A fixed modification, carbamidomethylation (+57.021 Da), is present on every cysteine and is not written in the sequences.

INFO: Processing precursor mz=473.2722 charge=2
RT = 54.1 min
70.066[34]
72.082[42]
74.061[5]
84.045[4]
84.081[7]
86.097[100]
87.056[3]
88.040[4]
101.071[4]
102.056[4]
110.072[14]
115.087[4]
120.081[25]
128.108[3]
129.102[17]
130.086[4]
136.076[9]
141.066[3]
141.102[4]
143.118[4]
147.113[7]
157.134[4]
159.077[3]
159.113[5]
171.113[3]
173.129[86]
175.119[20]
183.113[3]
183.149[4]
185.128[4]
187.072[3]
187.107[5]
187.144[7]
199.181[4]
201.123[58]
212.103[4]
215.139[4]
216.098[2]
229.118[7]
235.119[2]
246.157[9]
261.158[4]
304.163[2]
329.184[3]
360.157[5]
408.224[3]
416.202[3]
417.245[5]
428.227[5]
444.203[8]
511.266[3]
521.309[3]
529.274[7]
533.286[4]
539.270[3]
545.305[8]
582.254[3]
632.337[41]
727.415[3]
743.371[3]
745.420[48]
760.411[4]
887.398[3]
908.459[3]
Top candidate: SIISQIER
Certainty: firm
Other possibilities: -
Mods: none | Molecular formula: C40H72N12O14 | Explained intensity: 55% | Backbone bonds with an ion: 6 of 7 | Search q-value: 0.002
Fragment assignments: 84.05 -> immonium E-H2O, 86.10 -> immonium L/I, 101.07 -> immonium Q, 102.06 -> immonium E, 173.13 -> a2, 175.12 -> y1, 183.11 -> b2-H2O, 201.12 -> b2, 216.10 -> internal SQ, 304.16 -> y2, 329.18 -> internal ISQ, 417.25 -> y3, 545.31 -> y4, 632.34 -> y5, 727.42 -> y6-H2O, 745.42 -> y6

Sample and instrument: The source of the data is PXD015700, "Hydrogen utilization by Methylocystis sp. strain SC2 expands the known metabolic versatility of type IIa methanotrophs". This sample is of Methylocystis hydrogenophila origin. Protease for the digest: trypsin. MS instrument: Q Exactive.